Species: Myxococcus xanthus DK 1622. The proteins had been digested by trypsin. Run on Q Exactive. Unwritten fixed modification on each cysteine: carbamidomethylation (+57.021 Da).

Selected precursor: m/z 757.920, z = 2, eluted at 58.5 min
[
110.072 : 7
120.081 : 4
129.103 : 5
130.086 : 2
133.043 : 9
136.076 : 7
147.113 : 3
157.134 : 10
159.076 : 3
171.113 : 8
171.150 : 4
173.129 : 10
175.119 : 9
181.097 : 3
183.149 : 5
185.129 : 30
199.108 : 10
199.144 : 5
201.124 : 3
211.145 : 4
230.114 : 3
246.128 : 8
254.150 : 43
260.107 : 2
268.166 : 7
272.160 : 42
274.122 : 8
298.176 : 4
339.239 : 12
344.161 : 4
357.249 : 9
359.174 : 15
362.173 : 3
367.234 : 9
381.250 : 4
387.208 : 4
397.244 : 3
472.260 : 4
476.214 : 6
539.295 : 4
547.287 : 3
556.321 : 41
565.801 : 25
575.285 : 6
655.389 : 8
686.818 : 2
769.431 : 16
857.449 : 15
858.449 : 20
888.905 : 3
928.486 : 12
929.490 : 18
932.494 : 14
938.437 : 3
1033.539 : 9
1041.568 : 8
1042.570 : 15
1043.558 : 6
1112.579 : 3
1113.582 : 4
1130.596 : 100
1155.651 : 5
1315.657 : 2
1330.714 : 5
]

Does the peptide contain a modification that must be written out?
No, none.

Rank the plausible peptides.
LASLPTYNVPANVR
Confidence in the match: 0.99

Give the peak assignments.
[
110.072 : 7 [unassigned]
120.081 : 4 [unassigned]
129.103 : 5 [unassigned]
130.086 : 2 [unassigned]
133.043 : 9 [unassigned]
136.076 : 7 [immonium Y]
147.113 : 3 [unassigned]
157.134 : 10 [a2]
159.076 : 3 [int(AS)]
171.113 : 8 [int(PT-CO)]
171.150 : 4 [unassigned]
173.129 : 10 [int(SL-CO)]
175.119 : 9 [y1]
181.097 : 3 [int(PT-H2O)]
183.149 : 5 [int(LP-CO)]
185.129 : 30 [b2]
199.108 : 10 [int(PT)]
199.144 : 5 [unassigned]
201.124 : 3 [int(SL)]
211.145 : 4 [int(LP)]
230.114 : 3 [unassigned]
246.128 : 8 [unassigned]
254.150 : 43 [b3-H2O]
260.107 : 2 [unassigned]
268.166 : 7 [int(VPA)]
272.160 : 42 [b3]
274.122 : 8 [unassigned]
298.176 : 4 [int(SLP)]
339.239 : 12 [unassigned]
344.161 : 4 [int(PTY-H2O)]
357.249 : 9 [unassigned]
359.174 : 15 [unassigned]
362.173 : 3 [int(PTY)]
367.234 : 9 [b4-H2O]
381.250 : 4 [unassigned]
387.208 : 4 [unassigned]
397.244 : 3 [unassigned]
472.260 : 4 [unassigned]
476.214 : 6 [int(PTYN)]
539.295 : 4 [y5-NH3]
547.287 : 3 [unassigned]
556.321 : 41 [y5]
565.801 : 25 [y10²⁺]
575.285 : 6 [int(PTYNV)]
655.389 : 8 [y6]
686.818 : 2 [unassigned]
769.431 : 16 [y7]
857.449 : 15 [unassigned]
858.449 : 20 [unassigned]
888.905 : 3 [unassigned]
928.486 : 12 [unassigned]
929.490 : 18 [unassigned]
932.494 : 14 [y8]
938.437 : 3 [unassigned]
1033.539 : 9 [y9]
1041.568 : 8 [unassigned]
1042.570 : 15 [unassigned]
1043.558 : 6 [unassigned]
1112.579 : 3 [y10-H2O]
1113.582 : 4 [y10-H2O isotope]
1130.596 : 100 [y10]
1155.651 : 5 [unassigned]
1315.657 : 2 [unassigned]
1330.714 : 5 [y12]
]
Likely co-fragmented peptide: VVCIIAPENAASIR (2+), giving b2 199.14, b3 359.17, b4 472.26, y8 857.45, y9 928.49, y10 1041.57